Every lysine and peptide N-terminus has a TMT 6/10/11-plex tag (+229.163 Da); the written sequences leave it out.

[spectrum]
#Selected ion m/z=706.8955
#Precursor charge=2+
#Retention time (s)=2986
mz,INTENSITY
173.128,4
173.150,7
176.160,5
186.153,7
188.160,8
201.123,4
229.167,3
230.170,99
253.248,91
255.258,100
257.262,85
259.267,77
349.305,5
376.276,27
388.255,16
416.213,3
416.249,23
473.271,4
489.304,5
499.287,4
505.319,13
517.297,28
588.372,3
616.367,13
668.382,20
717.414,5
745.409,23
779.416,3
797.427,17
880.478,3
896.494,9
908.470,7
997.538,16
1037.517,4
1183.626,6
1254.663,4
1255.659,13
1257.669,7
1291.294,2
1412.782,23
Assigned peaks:
376.28 y1+ +K
505.32 y2+ +E
668.38 y3+ +Y
797.43 y4+ +E
896.49 y5+ +V
997.54 y6+ +T
416.25 b1+ +W
517.30 b2+ +T
616.37 b3+ +V
745.41 b4+ +E
908.47 b5+ +Y
1037.52 b6+ +E
779.42 y4-H2O+
499.29 b2-H2O+
388.26 a1+
489.30 a2+
588.37 a3+
717.41 a4+
880.48 a5+
1412.78 p+
230.17 intact tag
Shortlist:
* WTVEYEK: 0.99
Formula: C61[13C]8H103N11[15N]2O18 | Calculated monoisotopic mass: 1411.7753 Da | Mass error: +0.8 ppm | Share of listed intensity explained: 45% | Bond coverage: 6 of 6 | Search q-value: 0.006 | Neutral mass: 1411.776 Da

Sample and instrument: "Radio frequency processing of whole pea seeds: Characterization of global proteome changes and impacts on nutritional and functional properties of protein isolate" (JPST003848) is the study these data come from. The biological material was derived from Lathyrus oleraceus subsp. oleraceus. The sample: material: seed protein isolate. Proteolysis was carried out with trypsin. What were the spectra measured on? Q Exactive.